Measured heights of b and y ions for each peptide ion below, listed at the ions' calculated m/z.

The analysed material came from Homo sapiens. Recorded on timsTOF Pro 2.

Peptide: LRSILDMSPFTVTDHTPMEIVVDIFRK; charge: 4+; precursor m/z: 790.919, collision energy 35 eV
389.235;41 y6(2+)
438.769;54 y7(2+)
450.282;44 y3
458.750;30 b8(2+)
495.311;47 y8(2+)
507.276;40 b9(2+)
563.366;35 y4
631.334;32 b11(2+)
673.879;34 y11(2+)
678.393;33 y5
698.420;22 b6
724.403;49 y12(2+)
731.392;27 b13(2+)
777.462;61 y6
792.932;32 y13(2+)
829.460;25 b7
850.445;35 y14(2+)
857.435;66 b15(2+)
876.530;100 y7
900.969;33 y15(2+)
907.959;61 b16(2+)
916.492;35 b8
950.503;30 y16(2+)
989.614;32 y8
1001.027;36 y17(2+)
1022.006;46 b18(2+)
1074.562;39 y18(2+)
1086.527;44 b19(2+)
1123.088;41 y19(2+)
1143.069;44 b20(2+)
1160.613;25 b10
1166.604;22 y20(2+)
1192.603;28 b21(2+)
1249.697;44 y10
1299.651;28 b23(2+)
1346.750;7 y11

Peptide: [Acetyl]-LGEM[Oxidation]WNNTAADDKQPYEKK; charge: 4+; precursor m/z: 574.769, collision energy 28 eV
275.208;79 y2
332.687;74 y5(2+)
460.764;71 y7(2+)
518.277;73 y8(2+)
567.314;40 y4
575.791;100 y9(2+)
611.309;78 y10(2+)
646.828;81 y11(2+)
664.366;43 y5
697.352;47 y12(2+)
754.373;54 y13(2+)
789.324;67 b6
792.425;44 y6
865.378;39 b15(2+)
920.520;32 y7

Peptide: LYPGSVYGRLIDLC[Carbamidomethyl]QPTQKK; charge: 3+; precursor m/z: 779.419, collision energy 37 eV
277.155;74 b2
504.314;75 y4
610.345;53 b11(2+)
672.371;41 y11(2+)
778.932;18 y13(2+)
780.393;47 b7
916.972;100 b16(2+)
967.496;41 b17(2+)
1030.552;68 y18(2+)
1031.525;49 b18(2+)
1112.083;50 y19(2+)
1117.567;15 y9
1219.683;56 b11
1334.710;11 b12

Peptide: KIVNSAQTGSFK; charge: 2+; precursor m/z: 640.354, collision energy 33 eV
242.186;60 b2
294.181;47 y2
341.255;48 b3
438.235;69 y4
455.298;28 b4
539.282;69 y5
667.341;47 y6
738.378;64 y7
825.410;61 y8
842.473;44 b8
939.453;100 y9
986.527;87 b10
1038.521;52 y10
1133.595;42 b11
1151.605;16 y11

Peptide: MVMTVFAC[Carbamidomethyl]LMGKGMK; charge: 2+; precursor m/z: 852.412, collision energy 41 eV
278.153;38 y2
335.175;100 y3
362.157;29 b3
463.204;40 b4
463.270;77 y4
520.291;58 y5
562.273;44 b5
651.332;24 y6
709.341;32 b6
780.378;40 b7
924.446;25 y8
940.409;5 b8
995.484;50 y9
1053.493;28 b9
1142.552;73 y10
1184.533;29 b10
1241.555;36 b11
1241.620;42 y11
1342.668;70 y12
1473.708;11 y13

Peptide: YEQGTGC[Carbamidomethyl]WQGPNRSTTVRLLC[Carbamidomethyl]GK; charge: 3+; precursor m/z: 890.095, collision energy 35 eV
293.113;72 b2
421.172;10 b3
843.957;100 y15(2+)
1017.012;85 y17(2+)
1045.523;80 y18(2+)
1096.519;8 b19(2+)
1110.431;44 b9
1124.557;72 y20(2+)
1188.587;50 y21(2+)

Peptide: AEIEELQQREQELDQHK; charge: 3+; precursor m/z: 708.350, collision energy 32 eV
314.171;96 b3
572.256;82 b5
591.797;83 y9(2+)
719.855;48 y11(2+)
742.355;100 b12(2+)
776.397;74 y12(2+)
813.399;64 b7
840.919;81 y13(2+)
897.442;45 y7
905.440;68 y14(2+)
961.982;72 y15(2+)
1026.503;47 y16(2+)

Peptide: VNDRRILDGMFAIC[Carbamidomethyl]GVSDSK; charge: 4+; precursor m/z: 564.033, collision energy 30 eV
376.666;100 y7(2+)
436.204;40 y4
585.806;33 b10(2+)
592.294;70 y6
659.340;89 b11(2+)
694.859;74 b12(2+)
751.401;48 b13(2+)
752.324;90 y7
865.408;38 y8
936.445;42 y9

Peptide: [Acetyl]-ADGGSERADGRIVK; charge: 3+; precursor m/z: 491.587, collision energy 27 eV
229.082;8 b2
246.181;7 y2
286.103;6 b3
286.698;9 y5(2+)
343.125;4 b4
457.780;6 y8(2+)
522.301;7 y9(2+)
557.747;6 b11(2+)
565.817;10 y10(2+)
572.388;14 y5
594.328;27 y11(2+)
614.289;7 b12(2+)
622.839;71 y12(2+)
663.823;5 b13(2+)
680.352;100 y13(2+)
687.415;6 y6
758.452;3 y7
901.365;5 b9

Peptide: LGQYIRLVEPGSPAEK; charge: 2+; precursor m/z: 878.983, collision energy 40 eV
444.245;93 y4
685.352;100 y7
731.420;88 b6
943.572;60 b8
1072.615;76 b9
1226.689;34 b11
1313.721;57 b12

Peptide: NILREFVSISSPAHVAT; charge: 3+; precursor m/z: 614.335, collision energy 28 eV
228.134;53 b2
387.219;71 b6(2+)
427.230;25 y4
436.753;49 b7(2+)
480.269;37 b8(2+)
485.254;10 y10(2+)
497.319;28 b4
536.811;38 b9(2+)
580.327;46 b10(2+)
595.320;63 y6
626.362;5 b5
682.352;47 y7
750.894;62 y14(2+)
769.384;100 y8
773.430;70 b6
807.436;87 y15(2+)
825.952;47 b15(2+)
861.470;35 b16(2+)
872.499;54 b7
882.468;45 y9
959.531;52 b8
969.500;16 y10
1072.615;31 b9
1159.647;9 b10

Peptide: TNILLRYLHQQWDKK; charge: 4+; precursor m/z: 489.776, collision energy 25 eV
275.208;54 y2
329.182;54 b3
390.235;53 y3
576.314;56 y4
701.373;64 y10(2+)
704.373;33 y5
711.451;62 b6
814.457;100 y12(2+)
832.431;55 y6
969.490;72 y7
987.599;6 b8
1252.716;35 b10